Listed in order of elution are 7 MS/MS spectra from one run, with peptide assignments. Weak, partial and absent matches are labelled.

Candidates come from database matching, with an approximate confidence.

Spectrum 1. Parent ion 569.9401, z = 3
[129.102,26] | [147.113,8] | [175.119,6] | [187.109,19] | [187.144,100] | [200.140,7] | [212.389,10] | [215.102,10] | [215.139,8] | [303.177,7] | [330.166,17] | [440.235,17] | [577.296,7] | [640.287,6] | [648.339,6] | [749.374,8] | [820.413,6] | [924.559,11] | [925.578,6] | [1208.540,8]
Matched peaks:
- 175.119: y(1) +R
- 303.177: y(2) +Q
- 440.235: y(3) +H
- 577.296: y(4) +H
- 648.339: y(5) +A
- 749.374: y(6) +T
- 820.413: y(7) +A
- 1208.540: y(11)
- 640.287: y(12)^2 +A
- 215.139: b(2) +TI
- 330.166: b(3) +D
- 187.144: a(2)
- 187.109: internal-DV-CO
- 215.102: internal-DV
Putative peptide: TIDVATGDDATAHHQR - confident, 99%
Cleavages seen: 11 of 15

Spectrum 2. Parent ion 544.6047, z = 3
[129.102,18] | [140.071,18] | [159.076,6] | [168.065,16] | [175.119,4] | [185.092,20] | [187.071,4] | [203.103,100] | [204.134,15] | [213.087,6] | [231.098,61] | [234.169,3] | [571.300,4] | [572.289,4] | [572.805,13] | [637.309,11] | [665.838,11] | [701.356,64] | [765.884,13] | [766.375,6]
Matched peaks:
- 204.134: y(2) +GK
- 572.805: y(10)^2
- 665.838: y(12)^2 +GE
- 701.356: y(13)^2 +A
- 765.884: y(14)^2 +E
- 231.098: b(2) +TE
- 129.102: y(1)-H2O
- 213.087: b(2)-H2O
- 203.103: a(2)
- 159.076: internal-GE-CO
- 187.071: internal-GE
Putative peptide: TEAGEIREAAREDGK - probable, 90%
Cleavages seen: 5 of 14

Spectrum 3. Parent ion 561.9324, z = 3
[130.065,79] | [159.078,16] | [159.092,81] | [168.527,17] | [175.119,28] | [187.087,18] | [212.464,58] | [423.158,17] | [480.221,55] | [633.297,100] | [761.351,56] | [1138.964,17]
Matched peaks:
- 175.119: y(1) +R
- 633.297: y(7)
- 761.351: y(9) +GA
- 480.221: b(5)
- 159.078: internal-SA
- 159.092: imm. W
Putative peptide: GHDAVVWSAGAGGGSAER - possible, 60%

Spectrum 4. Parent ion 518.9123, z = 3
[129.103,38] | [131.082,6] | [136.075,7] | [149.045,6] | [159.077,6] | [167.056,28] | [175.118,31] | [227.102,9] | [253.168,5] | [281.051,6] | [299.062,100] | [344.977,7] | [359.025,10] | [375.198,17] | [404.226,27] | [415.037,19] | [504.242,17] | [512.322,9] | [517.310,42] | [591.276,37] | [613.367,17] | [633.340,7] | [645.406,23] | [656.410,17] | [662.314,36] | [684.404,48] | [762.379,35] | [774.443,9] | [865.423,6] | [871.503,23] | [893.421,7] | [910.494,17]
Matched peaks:
- 175.118: y(1) +R
- 375.198: y(3) +AE
- 504.242: y(4) +E
- 591.276: y(5) +S
- 662.314: y(6) +A
- 633.340: b(5)
- 762.379: b(6) +E
- 893.421: b(7) +M
- 865.423: a(7)
- 136.075: imm. Y
Putative peptide: LARYEEMASEAER - confident, 99%
Cleavages seen: 7 of 12
Probable second peptide in the scan: LRLETAPEKLTQR, charge 3, m/z 518.97; its peaks: y(3) 404.226, b(4) 512.322, y(4) 517.310, b(5) 613.367, y(5) 645.406, b(6) 684.404, y(7) 871.503

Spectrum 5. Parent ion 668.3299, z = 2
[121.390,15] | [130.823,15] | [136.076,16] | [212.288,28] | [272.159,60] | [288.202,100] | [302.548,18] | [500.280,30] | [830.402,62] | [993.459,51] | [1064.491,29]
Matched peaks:
- 288.202: y(2) +IR
- 500.280: y(4) +PD
- 830.402: y(7) +SQD
- 993.459: y(8) +Y
- 1064.491: y(9) +A
- 272.159: b(3) +TGL
- 136.076: imm. Y
Putative peptide: TGLAYSQDPDIR - probable, 90%
Cleavages seen: 5 of 11

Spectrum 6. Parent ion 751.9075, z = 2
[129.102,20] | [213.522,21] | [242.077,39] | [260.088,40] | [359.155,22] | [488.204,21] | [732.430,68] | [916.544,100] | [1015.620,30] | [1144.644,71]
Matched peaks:
- 732.430: y(7)
- 916.544: y(9) +AI
- 1015.620: y(10) +V
- 1144.644: y(11) +E
- 260.088: b(3) +DSG
- 359.155: b(4) +V
- 488.204: b(5) +E
- 129.102: y(1)-H2O
- 242.077: b(3)-H2O
Putative peptide: DSGVEVAIALKEGSK - probable, 90%
Cleavages seen: 5 of 14

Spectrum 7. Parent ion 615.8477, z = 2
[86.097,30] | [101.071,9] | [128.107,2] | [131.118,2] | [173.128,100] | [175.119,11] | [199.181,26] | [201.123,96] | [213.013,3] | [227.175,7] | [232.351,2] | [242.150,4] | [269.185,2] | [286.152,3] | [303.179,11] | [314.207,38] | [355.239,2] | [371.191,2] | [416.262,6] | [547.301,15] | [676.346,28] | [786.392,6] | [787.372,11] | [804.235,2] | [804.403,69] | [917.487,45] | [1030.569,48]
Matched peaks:
- 175.119: y(1) +R
- 303.179: y(2) +Q
- 416.262: y(3) +I
- 547.301: y(4) +M
- 676.346: y(5) +E
- 804.403: y(6) +Q
- 917.487: y(7) +I
- 1030.569: y(8) +L
- 201.123: b(2) +TV
- 314.207: b(3) +L
- 286.152: y(2)-NH3
- 786.392: y(6)-H2O
- 787.372: y(6)-NH3
- 173.128: a(2)
- 199.181: internal-LI-CO
- 227.175: internal-LI
- 242.150: internal-IQ
- 371.191: internal-IQE
- 86.097: imm. L/I
- 101.071: imm. Q
Putative peptide: TVLIQEMIQR - confident, 99%
Cleavages seen: 8 of 9

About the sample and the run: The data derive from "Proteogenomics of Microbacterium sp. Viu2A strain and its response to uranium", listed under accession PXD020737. The sample under study is from Microbacterium sp. Sample details: strain: Viu2A. Enzyme used for proteolysis: trypsin. These spectra were measured on Q Exactive HF.